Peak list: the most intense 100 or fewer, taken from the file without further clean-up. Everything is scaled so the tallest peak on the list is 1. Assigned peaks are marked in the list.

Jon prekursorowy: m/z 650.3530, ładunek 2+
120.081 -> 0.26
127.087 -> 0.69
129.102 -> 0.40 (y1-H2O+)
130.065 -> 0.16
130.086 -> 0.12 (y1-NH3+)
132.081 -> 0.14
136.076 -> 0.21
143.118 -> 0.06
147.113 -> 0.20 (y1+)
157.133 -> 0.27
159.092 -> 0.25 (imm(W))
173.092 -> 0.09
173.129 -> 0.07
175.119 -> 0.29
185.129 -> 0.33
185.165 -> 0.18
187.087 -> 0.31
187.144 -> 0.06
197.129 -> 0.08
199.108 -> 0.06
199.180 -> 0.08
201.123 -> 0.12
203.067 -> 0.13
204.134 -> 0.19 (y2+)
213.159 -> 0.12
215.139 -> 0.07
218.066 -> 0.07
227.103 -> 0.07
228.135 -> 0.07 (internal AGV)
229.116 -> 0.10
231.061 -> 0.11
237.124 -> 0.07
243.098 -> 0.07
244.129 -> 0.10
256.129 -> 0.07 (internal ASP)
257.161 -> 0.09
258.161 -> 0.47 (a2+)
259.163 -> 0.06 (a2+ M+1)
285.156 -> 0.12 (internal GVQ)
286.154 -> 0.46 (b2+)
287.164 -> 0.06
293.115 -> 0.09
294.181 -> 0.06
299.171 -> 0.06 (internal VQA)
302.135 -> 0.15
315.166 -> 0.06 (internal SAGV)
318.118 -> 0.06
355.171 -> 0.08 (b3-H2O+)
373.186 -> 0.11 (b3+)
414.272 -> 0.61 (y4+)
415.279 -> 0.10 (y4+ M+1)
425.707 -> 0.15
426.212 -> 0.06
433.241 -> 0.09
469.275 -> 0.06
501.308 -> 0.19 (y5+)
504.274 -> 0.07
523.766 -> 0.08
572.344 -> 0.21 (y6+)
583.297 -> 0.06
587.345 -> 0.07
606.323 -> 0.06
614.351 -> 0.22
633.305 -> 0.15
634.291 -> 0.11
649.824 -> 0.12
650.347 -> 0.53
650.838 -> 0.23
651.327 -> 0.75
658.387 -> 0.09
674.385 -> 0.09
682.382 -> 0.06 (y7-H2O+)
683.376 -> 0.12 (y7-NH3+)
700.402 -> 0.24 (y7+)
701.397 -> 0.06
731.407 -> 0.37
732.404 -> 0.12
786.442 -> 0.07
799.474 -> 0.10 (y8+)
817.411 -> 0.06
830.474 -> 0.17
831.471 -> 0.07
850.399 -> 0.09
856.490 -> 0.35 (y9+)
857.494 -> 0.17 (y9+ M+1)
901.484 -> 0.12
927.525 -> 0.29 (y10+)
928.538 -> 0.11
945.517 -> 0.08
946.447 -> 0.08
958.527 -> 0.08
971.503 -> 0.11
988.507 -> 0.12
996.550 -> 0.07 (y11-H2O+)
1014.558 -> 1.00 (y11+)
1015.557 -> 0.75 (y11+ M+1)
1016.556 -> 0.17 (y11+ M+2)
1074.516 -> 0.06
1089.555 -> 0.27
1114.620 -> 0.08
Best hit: VWSAGVQASPLGK (very strong, 99%)
Mods: none
Theoretical neutral mass: 1298.6983 Da
Bond coverage: 10 of 12
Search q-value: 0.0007
Neutral mass: 1298.691 Da
Residues whose order the peaks leave open: V1-W2, P10-L11

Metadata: Proteins were cut into peptides with trypsin. Fragmentation was carried out by HCD, with Q Exactive HF as the instrument.